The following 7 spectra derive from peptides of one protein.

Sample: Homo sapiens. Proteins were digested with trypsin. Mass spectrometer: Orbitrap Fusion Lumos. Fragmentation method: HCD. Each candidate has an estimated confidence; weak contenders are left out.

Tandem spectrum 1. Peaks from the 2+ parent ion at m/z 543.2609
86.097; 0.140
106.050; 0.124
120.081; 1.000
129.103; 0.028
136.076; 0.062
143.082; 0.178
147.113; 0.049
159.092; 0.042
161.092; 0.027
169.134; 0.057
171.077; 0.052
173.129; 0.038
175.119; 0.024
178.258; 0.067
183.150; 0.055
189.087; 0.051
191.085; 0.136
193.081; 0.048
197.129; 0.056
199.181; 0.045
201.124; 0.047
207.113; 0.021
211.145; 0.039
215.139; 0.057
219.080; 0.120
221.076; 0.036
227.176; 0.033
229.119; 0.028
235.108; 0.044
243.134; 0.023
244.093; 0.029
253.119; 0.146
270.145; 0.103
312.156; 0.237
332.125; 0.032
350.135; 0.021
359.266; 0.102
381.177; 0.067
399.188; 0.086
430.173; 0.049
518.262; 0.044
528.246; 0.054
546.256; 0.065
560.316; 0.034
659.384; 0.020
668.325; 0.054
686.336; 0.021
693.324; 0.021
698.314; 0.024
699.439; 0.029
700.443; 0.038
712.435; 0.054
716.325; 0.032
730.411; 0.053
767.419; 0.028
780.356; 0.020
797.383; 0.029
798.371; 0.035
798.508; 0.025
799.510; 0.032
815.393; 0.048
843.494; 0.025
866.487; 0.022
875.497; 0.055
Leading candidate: TSVPVDSFFS (99%)
Matched peaks:
  106.050 y1
  253.119 y2
  798.371 y7
  189.087 b2
  686.336 b7
  235.108 y2-H2O
  780.356 y7-H2O
  171.077 b2-H2O
  270.145 b3-H2O
  668.325 b7-H2O
  815.393 b8-H2O
  161.092 a2
  312.156 internal PVD
  332.125 internal DSF-H2O
  350.135 internal DSF
  399.188 internal PVDS
  546.256 internal PVDSF
  693.324 internal PVDSFF
  120.081 immonium F

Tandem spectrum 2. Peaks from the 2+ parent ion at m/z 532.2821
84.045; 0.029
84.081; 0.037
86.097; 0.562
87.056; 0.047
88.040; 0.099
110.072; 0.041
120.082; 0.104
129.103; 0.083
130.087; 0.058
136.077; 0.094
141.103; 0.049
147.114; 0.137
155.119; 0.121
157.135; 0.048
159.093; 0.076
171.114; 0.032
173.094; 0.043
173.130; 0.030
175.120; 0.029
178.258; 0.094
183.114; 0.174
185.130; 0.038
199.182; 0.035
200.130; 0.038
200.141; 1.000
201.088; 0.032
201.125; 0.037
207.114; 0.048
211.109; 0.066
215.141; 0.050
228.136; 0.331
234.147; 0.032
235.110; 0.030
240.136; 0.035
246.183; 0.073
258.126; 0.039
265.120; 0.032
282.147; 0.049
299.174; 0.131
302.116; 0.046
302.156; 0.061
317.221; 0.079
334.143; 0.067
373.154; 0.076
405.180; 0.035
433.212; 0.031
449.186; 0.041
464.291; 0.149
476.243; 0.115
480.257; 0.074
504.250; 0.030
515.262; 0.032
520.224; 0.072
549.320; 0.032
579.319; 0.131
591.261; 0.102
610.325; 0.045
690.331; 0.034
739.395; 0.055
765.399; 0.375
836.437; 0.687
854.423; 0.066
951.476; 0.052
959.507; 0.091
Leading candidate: NLAWDFAVK (99%)
Matched peaks:
  147.114 y1
  246.183 y2
  317.221 y3
  464.291 y4
  579.319 y5
  765.399 y6
  836.437 y7
  228.136 b2
  299.174 b3
  129.103 y1-H2O
  130.087 y1-NH3
  211.109 b2-NH3
  282.147 b3-NH3
  87.056 a1
  200.141 a2
  157.135 internal LA-CO
  171.114 internal AV
  185.130 internal LA
  258.126 internal AW
  302.116 internal WD
  334.143 internal DFA
  373.154 internal AWD
  433.212 internal DFAV
  449.186 internal WDF
  520.224 internal AWDF
  84.081 immonium K-NH3
  86.097 immonium L/I
  88.040 immonium D
  120.082 immonium F
  159.093 immonium W

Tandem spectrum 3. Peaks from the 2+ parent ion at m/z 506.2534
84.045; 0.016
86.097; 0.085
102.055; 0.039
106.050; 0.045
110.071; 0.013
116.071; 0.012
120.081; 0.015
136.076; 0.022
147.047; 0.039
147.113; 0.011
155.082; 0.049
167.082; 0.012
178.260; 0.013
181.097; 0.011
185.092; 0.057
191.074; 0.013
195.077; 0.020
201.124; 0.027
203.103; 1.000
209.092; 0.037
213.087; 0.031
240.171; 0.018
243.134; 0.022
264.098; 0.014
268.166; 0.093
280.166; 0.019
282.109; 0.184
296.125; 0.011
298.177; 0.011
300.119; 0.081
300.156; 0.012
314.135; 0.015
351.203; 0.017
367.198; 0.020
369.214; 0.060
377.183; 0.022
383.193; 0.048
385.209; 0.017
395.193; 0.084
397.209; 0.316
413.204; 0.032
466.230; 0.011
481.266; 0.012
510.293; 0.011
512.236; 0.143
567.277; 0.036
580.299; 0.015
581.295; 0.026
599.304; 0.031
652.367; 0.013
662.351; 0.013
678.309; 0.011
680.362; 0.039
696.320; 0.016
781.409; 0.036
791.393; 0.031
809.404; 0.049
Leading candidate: DPSLPGLEPS (99%)
Matched peaks:
  106.050 y1
  203.103 y2
  599.304 y6
  213.087 b2
  300.119 b3
  413.204 b4
  567.277 b6
  680.362 b7
  809.404 b8
  314.135 y3-H2O
  581.295 y6-H2O
  781.409 y8-H2O
  195.077 b2-H2O
  282.109 b3-H2O
  395.193 b4-H2O
  662.351 b7-H2O
  791.393 b8-H2O
  185.092 a2
  385.209 a4
  652.367 a7
  155.082 internal PG
  201.124 internal SL
  243.134 internal LE
  268.166 internal LPG
  280.166 internal PSL-H2O
  298.177 internal PSL
  300.156 internal GLE
  397.209 internal PGLE
  84.045 immonium E-H2O
  86.097 immonium L/I
  102.055 immonium E

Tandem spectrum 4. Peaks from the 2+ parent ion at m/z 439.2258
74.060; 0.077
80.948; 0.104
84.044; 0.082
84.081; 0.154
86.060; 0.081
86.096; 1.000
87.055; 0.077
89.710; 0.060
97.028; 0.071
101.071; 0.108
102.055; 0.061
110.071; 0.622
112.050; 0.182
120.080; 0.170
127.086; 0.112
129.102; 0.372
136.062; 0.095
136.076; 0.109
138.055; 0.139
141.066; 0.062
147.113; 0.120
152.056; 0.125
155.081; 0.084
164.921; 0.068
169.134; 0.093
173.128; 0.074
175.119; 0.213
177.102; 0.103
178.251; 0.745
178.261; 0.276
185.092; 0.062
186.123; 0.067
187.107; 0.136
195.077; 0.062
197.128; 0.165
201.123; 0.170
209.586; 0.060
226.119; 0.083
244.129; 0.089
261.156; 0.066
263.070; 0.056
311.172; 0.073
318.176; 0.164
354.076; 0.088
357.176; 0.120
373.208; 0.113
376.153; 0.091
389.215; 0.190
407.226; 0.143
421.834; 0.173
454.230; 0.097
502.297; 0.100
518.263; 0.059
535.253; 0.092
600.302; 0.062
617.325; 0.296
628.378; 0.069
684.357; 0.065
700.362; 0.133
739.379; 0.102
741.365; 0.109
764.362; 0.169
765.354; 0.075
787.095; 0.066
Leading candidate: LM(+15.99)DLAGNK (99%)
Matched peaks:
  147.113 y1
  261.156 y2
  318.176 y3
  389.215 y4
  502.297 y5
  617.325 y6
  764.362 y7
  376.153 b3
  129.102 y1-H2O
  244.129 y2-NH3
  600.302 y6-NH3
  700.362 y7-CH4SO
  197.128 b2-CH4SO
  407.226 p-CH4SO(2+)
  357.176 internal DLAG
  84.081 immonium K-NH3
  86.096 immonium L/I
  87.055 immonium N

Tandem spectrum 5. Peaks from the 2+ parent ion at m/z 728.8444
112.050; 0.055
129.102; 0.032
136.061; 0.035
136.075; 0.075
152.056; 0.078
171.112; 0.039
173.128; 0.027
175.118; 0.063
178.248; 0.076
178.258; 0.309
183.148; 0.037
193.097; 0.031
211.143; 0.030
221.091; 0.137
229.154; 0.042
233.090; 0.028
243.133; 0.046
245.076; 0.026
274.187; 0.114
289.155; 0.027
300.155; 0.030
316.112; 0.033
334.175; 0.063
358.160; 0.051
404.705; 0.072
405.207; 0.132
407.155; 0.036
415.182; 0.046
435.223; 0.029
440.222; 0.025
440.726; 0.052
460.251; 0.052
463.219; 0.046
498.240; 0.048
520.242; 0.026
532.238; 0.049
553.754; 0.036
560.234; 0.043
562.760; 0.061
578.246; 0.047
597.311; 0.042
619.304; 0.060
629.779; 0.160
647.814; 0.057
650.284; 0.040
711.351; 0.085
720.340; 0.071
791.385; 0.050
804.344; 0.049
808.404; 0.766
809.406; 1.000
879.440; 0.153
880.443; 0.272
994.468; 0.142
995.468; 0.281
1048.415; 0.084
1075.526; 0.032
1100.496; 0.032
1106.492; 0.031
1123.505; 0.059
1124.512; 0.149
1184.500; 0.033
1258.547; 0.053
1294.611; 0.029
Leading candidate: YGLEDAPGGHGEVR (99%)
Matched peaks:
  175.118 y1
  274.187 y2
  460.251 y4
  597.311 y5
  711.351 y7
  808.404 y8
  404.705 y8(2+)
  879.440 y9
  440.222 y9(2+)
  994.468 y10
  1123.505 y11
  221.091 b2
  334.175 b3
  463.219 b4
  578.246 b5
  791.385 y8-NH3
  1106.492 y11-NH3
  560.234 b5-H2O
  193.097 a2
  435.223 a4
  300.155 internal GLE
  316.112 internal EDA
  358.160 internal LED
  415.182 internal GLED
  136.075 immonium Y

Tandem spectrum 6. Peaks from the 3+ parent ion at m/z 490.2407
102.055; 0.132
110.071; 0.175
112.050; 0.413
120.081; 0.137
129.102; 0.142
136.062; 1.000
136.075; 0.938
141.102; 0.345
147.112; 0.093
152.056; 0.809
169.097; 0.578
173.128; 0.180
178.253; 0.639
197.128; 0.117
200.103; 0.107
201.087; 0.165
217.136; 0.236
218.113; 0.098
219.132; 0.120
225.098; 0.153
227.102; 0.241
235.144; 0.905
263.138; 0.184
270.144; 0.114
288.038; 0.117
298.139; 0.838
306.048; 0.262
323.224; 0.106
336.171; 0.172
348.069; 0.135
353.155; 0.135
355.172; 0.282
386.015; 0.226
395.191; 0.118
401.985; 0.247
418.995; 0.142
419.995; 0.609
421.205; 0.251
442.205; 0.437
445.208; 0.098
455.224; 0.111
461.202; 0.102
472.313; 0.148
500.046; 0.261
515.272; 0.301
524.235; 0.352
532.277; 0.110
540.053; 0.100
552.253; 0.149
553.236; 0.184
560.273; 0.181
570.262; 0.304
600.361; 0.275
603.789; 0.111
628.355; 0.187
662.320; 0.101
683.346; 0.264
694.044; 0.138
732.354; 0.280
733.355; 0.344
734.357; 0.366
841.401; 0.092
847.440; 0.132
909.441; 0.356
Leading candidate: VYPAEPELQSHQA (99%)
Matched peaks:
  218.113 y2
  355.172 y3
  442.205 y4
  570.262 y5
  683.346 y6
  909.441 y8
  455.224 y8(2+)
  603.789 y11(2+)
  263.138 b2
  560.273 b5
  200.103 y2-H2O
  201.087 y2-NH3
  552.253 y5-H2O
  553.236 y5-NH3
  235.144 a2
  532.277 a5
  298.139 internal PAE
  353.155 internal QSH
  395.191 internal PAEP
  461.202 internal YPAE
  524.235 internal PAEPE
  102.055 immonium E
  110.071 immonium H
  136.075 immonium Y

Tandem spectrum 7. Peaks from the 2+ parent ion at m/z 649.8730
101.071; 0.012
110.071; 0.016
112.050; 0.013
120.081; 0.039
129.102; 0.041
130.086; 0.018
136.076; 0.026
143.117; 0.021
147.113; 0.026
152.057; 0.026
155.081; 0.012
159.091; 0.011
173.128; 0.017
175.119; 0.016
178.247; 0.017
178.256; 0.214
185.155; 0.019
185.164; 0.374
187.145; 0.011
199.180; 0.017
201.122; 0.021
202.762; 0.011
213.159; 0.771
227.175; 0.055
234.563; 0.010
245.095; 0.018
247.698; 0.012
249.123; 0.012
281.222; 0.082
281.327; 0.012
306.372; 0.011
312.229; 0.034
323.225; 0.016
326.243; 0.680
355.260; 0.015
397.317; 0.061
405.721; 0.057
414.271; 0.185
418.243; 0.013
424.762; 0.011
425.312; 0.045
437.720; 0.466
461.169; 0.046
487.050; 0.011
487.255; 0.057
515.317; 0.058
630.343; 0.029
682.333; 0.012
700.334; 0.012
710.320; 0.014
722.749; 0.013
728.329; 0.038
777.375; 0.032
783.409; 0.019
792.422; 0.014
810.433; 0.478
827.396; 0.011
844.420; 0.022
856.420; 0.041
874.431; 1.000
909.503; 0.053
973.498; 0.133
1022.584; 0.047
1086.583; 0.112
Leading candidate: VLLVPM(+15.99)DTPGIK (98%)
Matched peaks:
  147.113 y1
  414.271 y4
  515.317 y5
  630.343 y6
  777.375 y7
  874.431 y8
  437.720 y8(2+)
  973.498 y9
  487.255 y9(2+)
  1086.583 y10
  213.159 b2
  326.243 b3
  425.312 b4
  129.102 y1-H2O
  130.086 y1-NH3
  810.433 y8-CH4SO
  856.420 y8-H2O
  405.721 y8-CH4SO(2+)
  909.503 y9-CH4SO
  1022.584 y10-CH4SO
  185.164 a2
  397.317 a4
  155.081 internal PG
  199.180 internal LL-CO
  227.175 internal LL
  245.095 internal PM(+15.99)
  461.169 internal PM(+15.99)DT

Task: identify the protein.
Acyl-CoA dehydrogenase family member 10 (ACAD10, Q6JQN1).

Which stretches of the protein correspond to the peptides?
TSVPVDSFFS (115-124), DPSLPGLEPS (373-382), NLAWDFAVK (591-599), VYPAEPELQSHQA (678-690), VLLVPMDTPGIK (856-867), YGLEDAPGGHGEVR (875-888), LMDLAGNK (980-987).

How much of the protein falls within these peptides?
76 of the 1059 residues, or 7%.